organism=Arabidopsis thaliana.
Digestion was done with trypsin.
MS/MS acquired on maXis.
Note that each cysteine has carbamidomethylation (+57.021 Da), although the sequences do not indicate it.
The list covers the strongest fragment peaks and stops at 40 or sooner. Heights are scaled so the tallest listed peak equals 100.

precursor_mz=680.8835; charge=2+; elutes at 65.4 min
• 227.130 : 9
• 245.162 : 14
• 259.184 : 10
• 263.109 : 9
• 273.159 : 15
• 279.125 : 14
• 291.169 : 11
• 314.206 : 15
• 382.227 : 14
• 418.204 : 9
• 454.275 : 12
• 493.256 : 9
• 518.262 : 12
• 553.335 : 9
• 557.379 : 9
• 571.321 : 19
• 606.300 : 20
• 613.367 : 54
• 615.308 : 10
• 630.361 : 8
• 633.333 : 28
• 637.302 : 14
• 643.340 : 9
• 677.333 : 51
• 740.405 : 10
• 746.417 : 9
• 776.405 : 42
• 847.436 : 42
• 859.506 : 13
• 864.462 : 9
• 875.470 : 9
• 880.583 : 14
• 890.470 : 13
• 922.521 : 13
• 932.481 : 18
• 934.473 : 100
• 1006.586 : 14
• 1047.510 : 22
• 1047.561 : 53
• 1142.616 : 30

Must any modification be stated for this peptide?
No, there is none to report.

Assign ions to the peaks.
{"b3": 314.206, "y5": 606.300, "y6": 677.333, "y7": 776.405, "y8": 847.436, "y9": 934.473, "y10": 1047.561, "y11-H2O": 1142.616}

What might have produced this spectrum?
LSILSAVASWASR
Assignment confidence: almost certain, 99%
Alternative assignments: none

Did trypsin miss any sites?
Missed cleavages: none.